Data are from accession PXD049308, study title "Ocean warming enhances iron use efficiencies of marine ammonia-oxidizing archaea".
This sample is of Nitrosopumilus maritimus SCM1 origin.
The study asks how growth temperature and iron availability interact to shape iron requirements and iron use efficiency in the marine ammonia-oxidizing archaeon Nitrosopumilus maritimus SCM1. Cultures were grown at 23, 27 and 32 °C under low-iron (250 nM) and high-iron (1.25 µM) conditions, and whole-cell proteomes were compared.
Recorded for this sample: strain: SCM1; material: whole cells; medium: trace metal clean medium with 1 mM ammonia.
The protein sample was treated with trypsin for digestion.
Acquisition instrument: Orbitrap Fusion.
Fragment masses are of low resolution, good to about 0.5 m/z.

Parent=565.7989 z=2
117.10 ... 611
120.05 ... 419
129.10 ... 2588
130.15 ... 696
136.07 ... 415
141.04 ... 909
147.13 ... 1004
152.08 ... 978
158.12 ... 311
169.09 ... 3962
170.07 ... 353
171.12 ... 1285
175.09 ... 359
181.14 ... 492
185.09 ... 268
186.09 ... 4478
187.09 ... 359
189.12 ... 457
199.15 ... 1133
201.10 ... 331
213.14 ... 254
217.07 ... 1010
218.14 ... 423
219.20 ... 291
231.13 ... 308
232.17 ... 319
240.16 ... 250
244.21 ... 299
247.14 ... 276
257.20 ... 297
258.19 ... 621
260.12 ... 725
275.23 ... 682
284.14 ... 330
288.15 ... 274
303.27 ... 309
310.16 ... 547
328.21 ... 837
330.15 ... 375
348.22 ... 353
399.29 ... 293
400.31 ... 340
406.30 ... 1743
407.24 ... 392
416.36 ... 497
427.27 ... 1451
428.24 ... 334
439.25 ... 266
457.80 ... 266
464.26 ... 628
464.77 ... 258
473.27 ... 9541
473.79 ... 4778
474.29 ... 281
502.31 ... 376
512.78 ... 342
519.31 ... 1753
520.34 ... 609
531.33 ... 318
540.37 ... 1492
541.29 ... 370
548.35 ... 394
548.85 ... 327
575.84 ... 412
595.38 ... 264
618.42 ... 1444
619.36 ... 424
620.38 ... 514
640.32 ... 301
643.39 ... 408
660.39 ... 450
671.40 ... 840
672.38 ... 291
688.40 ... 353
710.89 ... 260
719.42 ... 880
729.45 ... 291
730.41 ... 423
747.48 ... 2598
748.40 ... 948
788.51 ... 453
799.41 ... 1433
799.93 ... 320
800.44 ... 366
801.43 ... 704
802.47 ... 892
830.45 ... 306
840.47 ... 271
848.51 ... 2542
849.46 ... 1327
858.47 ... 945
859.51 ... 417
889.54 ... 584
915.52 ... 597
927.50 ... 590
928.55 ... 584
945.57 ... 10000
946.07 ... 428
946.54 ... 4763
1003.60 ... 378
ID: GQPTEVIMQK - 99%
Modified residues: none | Elemental formula: C48H83N13O16S | Monoisotopic mass: 1129.5801 Da | Error: +2.7 ppm | Intensity explained: 51% | Bonds covered: 8 of 9 | Protein: DUF7482 domain-containing protein (Nmar_1753, A9A2X2) | Location: 152-161 | Taxon: Nitrosopumilus maritimus | Order not fixed by the main ion series: G1-Q2
Assigned peaks:
mz,ion
945.57,y8
473.27,y8++
186.09,b2
169.09,b2-NH3
747.48,y6
129.10,y1-H2O
848.51,y7
519.31,y4
406.30,y3
618.42,y5
849.46,y7 M+1
147.13,y1
748.40,y6 M+1
275.23,y2
258.19,y2-NH3
520.34,y4 M+1
927.50,y8-H2O
619.36,y5 M+1
730.41,y6-NH3
407.24,y3 M+1
502.31,y4-NH3
158.12,a2
830.45,y7-H2O
257.20,y2-H2O
729.45,y6-H2O
595.38,b6-NH3